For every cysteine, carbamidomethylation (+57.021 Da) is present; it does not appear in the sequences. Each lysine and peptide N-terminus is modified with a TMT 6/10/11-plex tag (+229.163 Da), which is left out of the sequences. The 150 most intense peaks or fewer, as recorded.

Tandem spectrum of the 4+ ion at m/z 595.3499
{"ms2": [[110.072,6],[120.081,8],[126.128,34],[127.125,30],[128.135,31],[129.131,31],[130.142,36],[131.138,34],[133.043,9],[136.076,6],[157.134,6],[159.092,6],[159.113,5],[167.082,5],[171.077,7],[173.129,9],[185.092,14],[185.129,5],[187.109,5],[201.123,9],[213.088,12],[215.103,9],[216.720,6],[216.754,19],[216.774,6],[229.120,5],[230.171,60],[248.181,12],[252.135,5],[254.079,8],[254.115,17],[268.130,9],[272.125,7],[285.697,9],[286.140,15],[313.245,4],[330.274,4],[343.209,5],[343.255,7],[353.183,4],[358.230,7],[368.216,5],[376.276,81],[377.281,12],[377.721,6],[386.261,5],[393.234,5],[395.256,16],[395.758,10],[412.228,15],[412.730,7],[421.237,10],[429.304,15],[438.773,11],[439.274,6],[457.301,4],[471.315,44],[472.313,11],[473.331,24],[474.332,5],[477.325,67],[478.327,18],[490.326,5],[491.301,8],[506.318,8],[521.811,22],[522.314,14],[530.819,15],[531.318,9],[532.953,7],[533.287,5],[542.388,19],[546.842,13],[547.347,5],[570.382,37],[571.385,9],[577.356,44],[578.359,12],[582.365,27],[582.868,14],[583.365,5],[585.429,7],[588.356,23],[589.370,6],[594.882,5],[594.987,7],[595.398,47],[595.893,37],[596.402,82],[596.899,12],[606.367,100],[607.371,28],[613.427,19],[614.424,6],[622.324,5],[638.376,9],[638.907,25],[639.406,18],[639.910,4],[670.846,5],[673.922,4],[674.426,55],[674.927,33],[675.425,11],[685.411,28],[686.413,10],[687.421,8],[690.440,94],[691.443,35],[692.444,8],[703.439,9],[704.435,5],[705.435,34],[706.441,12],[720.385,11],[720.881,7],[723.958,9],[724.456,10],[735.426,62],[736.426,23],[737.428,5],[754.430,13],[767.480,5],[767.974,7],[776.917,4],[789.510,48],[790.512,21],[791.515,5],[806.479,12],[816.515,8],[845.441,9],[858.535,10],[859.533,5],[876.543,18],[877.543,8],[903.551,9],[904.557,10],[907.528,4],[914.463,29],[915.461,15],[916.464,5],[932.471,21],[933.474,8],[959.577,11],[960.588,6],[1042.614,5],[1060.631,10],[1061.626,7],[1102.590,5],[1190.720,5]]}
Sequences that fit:
1. GALVDCSVALAKPFDK (confidence 0.99)
Mods: only the fixed ones; Chemical formula: C99[13C]12H183N22[15N]3O29S; Bond coverage: 14 of 15; Measured neutral mass: 2377.370 Da; Order not shown by the fragments: G1-A2
Annotation: 120.08: immonium F | 126.13: reporter ion | 127.13: reporter ion | 128.14: reporter ion | 129.13: reporter ion | 130.14: reporter ion | 131.14: reporter ion | 133.04: immonium C(cam) | 230.17: whole tag | 358.23: b2 | 368.22: y4++ | 376.28: y1 | 377.28: y1 iso1 | 471.32: b3 | 491.30: y2 | 542.39: a4 | 546.84: y5++ | 547.35: y5++ iso1 | 570.38: b4 | 571.39: b4 iso1 | 582.37: y6++ | 582.87: y6++ iso1 | 583.37: y6++ iso2 | 613.43: int ALAK | 614.42: int ALAK iso1 | 638.38: y3 | 638.91: y7++ | 639.41: y7++ iso1 | 639.91: y7++ iso2 | 674.43: y8++ | 674.93: y8++ iso1 | 675.43: y8++ iso2 | 685.41: b5 | 686.41: b5 iso1 | 687.42: b5 iso2 | 723.96: y9++ | 724.46: y9++ iso1 | 735.43: y4 | 736.43: y4 iso1 | 737.43: y4 iso2 | 767.48: y10++ | 845.44: b6 | 914.46: b7-H2O | 915.46: b7-H2O iso1 | 916.46: b7-H2O iso2 | 932.47: b7 | 933.47: b7 iso1 | 1102.59: b9

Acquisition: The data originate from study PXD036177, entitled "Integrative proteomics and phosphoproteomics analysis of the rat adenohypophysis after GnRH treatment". The sample originates from Rattus norvegicus. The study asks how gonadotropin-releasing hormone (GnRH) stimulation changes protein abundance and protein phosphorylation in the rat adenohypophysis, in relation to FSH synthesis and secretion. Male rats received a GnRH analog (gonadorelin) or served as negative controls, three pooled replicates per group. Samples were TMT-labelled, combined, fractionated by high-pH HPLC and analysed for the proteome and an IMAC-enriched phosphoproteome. Conditions of this sample: material: adenohypophysis; multiplexed conditions: negative control and GnRH (gonadorelin) treated. Proteins were digested with trypsin. These are HCD spectra acquired on Q Exactive HF.